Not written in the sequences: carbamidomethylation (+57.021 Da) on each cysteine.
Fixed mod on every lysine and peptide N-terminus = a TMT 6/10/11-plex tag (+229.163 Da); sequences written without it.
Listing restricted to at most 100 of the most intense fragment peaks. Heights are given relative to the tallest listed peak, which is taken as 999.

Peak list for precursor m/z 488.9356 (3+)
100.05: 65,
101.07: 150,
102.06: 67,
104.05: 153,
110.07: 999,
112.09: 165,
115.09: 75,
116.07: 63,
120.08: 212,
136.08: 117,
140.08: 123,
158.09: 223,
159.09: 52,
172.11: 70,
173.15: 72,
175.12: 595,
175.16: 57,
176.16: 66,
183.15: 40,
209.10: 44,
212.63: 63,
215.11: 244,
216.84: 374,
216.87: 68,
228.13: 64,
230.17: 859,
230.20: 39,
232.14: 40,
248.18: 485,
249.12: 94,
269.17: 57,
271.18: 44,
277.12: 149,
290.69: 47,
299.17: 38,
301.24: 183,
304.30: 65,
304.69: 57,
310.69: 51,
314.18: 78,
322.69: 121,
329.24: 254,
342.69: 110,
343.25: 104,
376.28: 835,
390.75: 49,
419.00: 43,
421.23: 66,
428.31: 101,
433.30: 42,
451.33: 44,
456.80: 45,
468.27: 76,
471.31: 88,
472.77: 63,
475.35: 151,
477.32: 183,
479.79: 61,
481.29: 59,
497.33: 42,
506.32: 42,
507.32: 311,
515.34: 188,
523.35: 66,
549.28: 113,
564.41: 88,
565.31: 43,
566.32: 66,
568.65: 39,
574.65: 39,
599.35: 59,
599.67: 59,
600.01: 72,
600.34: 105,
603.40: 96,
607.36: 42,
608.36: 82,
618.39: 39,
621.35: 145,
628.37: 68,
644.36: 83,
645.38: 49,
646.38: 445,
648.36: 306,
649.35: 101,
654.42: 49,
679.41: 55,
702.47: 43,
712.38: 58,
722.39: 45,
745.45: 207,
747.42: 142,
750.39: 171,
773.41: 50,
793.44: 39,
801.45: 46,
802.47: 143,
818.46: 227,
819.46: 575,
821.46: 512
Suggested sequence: LYDEAHMK
Assignment confidence: high, 99%
PTMs: only the fixed ones | Formula: C60[13C]8H107N13[15N]2O18S | Monoisotopic mass: 1463.7848 Da | Error: +0.1 ppm | Share of listed intensity explained: 28% | Backbone bonds with an ion: 7 of 7 | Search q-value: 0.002 | Order not shown by the fragments: none
Fragment ions: 110.07 = imm H, 230.17 = whole tag, 376.28 = y(1), 507.32 = y(2), 750.39 = b(4), 104.05 = imm M, 621.35 = b(3), 322.69 = y(3)++, 136.08 = imm Y, 343.25 = b(1), 102.06 = imm E, 722.39 = a(4), 506.32 = b(2)
Apparently also in the isolation window: VVSMVGR [z=2] - 175.12 = y(1), 232.14 = y(2), 428.31 = b(2), 515.34 = b(3), 549.28 = y(5), 646.38 = b(4), 745.45 = b(5), 802.47 = b(6)

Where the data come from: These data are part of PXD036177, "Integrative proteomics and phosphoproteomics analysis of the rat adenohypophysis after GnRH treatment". Source organism: Rattus norvegicus. Digestion enzyme: trypsin. The instrument was Q Exactive HF, and the fragmentation method was HCD.